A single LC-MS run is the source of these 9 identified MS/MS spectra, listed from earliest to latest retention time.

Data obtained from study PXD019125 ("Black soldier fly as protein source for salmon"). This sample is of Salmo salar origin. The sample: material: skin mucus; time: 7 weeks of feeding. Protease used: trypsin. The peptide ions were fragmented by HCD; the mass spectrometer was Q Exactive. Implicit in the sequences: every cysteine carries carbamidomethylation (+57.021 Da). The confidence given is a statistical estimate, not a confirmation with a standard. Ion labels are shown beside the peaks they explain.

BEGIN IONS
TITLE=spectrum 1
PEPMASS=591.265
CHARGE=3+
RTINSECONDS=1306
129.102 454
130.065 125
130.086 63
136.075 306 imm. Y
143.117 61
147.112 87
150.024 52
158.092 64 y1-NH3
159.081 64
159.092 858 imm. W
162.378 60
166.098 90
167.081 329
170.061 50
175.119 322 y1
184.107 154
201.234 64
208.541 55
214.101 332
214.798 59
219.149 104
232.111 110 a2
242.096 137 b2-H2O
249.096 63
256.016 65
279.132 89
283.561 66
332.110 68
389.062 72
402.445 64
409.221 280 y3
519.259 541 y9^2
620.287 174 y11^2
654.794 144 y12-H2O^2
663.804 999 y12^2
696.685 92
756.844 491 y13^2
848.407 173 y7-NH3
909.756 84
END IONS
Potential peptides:
#1 QMWSSDTAGQRDAYR [90%]

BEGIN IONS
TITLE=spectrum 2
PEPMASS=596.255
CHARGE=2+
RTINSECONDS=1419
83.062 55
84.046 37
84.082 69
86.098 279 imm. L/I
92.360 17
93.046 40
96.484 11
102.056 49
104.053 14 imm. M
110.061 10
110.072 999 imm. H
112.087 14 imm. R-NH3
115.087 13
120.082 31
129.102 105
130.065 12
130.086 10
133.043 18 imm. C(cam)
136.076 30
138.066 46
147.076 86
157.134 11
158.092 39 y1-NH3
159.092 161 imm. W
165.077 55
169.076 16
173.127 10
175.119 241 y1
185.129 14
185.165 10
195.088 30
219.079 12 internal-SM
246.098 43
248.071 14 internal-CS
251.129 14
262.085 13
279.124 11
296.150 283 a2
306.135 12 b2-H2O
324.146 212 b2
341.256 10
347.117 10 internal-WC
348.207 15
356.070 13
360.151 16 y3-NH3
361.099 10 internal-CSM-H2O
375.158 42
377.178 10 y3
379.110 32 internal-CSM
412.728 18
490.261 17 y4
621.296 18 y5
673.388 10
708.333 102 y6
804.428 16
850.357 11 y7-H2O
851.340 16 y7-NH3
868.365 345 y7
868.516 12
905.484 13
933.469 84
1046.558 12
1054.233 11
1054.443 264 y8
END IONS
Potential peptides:
#1 HWCSMLSDR [99%]

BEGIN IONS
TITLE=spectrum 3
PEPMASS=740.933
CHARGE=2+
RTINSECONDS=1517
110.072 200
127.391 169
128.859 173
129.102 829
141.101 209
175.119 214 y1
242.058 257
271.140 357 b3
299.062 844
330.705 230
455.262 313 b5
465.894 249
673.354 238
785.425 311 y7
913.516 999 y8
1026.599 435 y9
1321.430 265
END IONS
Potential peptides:
#1 AAQLAIKITNPNAR [90%]

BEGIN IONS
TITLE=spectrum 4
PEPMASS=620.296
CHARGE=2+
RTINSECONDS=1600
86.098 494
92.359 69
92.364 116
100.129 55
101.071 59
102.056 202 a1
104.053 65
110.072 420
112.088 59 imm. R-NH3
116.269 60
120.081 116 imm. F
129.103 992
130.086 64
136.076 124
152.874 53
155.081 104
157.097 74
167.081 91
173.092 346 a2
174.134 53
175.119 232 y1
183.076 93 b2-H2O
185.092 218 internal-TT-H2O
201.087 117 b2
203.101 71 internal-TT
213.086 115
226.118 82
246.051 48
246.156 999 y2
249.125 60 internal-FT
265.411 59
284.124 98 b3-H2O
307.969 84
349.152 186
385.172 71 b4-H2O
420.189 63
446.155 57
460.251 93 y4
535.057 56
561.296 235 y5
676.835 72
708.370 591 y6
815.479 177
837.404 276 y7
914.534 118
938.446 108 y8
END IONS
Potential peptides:
#1 EATTEFTVDAR [99%]

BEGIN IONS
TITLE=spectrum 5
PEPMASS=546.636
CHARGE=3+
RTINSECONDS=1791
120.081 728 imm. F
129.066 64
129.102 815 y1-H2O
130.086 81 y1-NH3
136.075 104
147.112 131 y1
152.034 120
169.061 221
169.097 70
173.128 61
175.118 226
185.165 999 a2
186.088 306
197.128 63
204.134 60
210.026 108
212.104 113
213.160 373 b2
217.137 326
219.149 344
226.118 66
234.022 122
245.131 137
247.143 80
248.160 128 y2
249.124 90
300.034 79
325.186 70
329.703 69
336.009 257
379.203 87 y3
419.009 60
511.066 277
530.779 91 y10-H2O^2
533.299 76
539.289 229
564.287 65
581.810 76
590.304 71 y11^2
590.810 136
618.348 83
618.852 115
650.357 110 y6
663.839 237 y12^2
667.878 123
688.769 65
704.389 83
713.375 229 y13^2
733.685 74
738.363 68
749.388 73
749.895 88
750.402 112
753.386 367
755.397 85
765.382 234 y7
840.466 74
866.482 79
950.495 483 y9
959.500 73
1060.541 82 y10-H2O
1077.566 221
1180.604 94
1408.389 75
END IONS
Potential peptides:
#1 IVVFTQGKDGTIMTK [99%]

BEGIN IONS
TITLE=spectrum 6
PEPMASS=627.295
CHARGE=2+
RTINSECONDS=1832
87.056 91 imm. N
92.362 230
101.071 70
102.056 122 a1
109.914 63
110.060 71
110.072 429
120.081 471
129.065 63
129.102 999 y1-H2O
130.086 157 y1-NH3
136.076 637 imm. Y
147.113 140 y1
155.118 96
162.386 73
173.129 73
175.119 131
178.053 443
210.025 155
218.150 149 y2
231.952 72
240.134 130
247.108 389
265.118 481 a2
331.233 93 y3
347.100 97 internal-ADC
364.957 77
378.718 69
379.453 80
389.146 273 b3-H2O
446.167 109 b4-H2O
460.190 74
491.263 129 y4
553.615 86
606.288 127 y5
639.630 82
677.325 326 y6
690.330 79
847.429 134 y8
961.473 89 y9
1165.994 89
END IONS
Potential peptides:
#1 EYNGLADCLAK [99%]

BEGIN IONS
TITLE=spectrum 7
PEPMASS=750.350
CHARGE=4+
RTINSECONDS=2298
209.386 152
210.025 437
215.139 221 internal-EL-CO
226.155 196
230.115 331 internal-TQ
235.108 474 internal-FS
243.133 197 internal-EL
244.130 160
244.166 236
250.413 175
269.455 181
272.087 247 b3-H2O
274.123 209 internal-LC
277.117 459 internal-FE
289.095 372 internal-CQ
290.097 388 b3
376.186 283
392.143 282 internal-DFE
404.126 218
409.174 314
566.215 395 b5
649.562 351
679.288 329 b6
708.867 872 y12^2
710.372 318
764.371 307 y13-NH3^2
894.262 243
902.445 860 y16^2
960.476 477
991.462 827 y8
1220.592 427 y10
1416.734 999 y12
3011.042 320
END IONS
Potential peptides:
#1 SSDFELLCQDGTTQPVTKFSECHLAK [90%]

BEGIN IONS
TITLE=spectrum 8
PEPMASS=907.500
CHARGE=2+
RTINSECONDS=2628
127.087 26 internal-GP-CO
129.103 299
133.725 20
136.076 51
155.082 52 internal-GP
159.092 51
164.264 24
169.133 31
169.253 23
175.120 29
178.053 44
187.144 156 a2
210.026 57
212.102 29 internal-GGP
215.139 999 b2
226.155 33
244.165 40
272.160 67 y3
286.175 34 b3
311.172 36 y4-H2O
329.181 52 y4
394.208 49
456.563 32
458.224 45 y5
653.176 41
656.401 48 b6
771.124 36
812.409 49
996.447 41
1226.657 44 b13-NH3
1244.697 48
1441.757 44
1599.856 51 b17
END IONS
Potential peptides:
#1 TLAEKLGGSSVVTLEGGPV [90%]

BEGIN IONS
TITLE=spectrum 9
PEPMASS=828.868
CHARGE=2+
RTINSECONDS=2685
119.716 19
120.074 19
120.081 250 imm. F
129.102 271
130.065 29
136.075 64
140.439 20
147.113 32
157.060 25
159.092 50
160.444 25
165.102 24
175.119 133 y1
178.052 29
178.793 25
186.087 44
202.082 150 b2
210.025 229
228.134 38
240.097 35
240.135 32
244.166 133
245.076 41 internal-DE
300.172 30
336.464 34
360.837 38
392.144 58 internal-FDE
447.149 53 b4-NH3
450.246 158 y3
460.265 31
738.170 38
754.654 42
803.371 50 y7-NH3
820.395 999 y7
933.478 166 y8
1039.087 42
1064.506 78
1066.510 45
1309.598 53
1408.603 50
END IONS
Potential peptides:
#1 SNFDEMLPGTDFQR [90%]